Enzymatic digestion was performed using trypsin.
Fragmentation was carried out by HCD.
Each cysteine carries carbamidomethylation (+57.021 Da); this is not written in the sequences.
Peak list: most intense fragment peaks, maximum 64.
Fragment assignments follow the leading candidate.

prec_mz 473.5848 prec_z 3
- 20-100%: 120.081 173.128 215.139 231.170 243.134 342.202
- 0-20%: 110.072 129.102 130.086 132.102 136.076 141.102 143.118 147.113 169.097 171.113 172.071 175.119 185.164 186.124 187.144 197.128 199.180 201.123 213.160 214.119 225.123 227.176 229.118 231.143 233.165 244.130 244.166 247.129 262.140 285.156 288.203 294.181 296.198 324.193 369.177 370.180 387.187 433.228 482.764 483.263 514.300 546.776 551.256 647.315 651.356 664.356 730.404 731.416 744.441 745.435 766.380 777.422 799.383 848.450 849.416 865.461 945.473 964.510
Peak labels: {"110.07": "imm(H)", "120.08": "imm(F)", "129.10": "y1-H2O", "130.09": "y1-NH3", "147.11": "y1", "186.12": "a2", "214.12": "b2", "294.18": "y2", "546.78": "y9^2", "945.47": "y8"}
Assignment: NVLFGSHLQEFK, probability 80%; alternatively something else, probability 20%
Precursor neutral mass: 1417.733 Da